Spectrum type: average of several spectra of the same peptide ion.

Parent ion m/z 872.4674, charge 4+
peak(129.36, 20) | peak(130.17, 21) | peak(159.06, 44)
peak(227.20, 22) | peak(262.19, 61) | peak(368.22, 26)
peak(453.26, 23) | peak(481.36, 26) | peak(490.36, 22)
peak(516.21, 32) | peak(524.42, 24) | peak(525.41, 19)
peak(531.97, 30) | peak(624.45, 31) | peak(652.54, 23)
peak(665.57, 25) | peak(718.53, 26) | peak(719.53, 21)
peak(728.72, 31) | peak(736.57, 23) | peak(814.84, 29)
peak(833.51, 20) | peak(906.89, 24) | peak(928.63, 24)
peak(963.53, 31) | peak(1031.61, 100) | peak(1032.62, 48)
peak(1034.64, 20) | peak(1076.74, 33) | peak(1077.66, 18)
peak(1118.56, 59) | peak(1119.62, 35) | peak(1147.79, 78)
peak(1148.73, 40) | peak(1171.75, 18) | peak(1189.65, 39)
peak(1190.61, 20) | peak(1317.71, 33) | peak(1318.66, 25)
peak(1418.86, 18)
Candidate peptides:
* APEILKPDVIAPGVNILAAWTGAASPTDLDIDSR (90%)
Calculated mass: 3485.8406 Da
Explained intensity: 68%
Order taken from the database: A1-L5, P7-V9, P12-I16, L17-A18, A19-T21, G22-A23, P26-T27, L29-D30, I31-D32, S33-R34
Annotation: immonium W (159.06) | y2 (262.19) | y4 (490.36) | b5 (524.42) | a6 (624.45) | b6 (652.54) | y6 (718.53) | b16++ (814.84) | y7 (833.51) | b18++ (906.89) | b9 (963.53) | y9 (1031.61) | y9 isotope (1032.62) | b10 (1076.74) | b10 isotope (1077.66) | y10 (1118.56) | y10 isotope (1119.62) | b11 (1147.79) | b11 isotope (1148.73) | y11 (1189.65) | y11 isotope (1190.61) | y13 (1317.71) | y13 isotope (1318.66)

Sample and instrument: This one is from Zea mays. Acquired with HCD fragmentation. Fragments were measured at unit resolution, so match them within 0.5 m/z.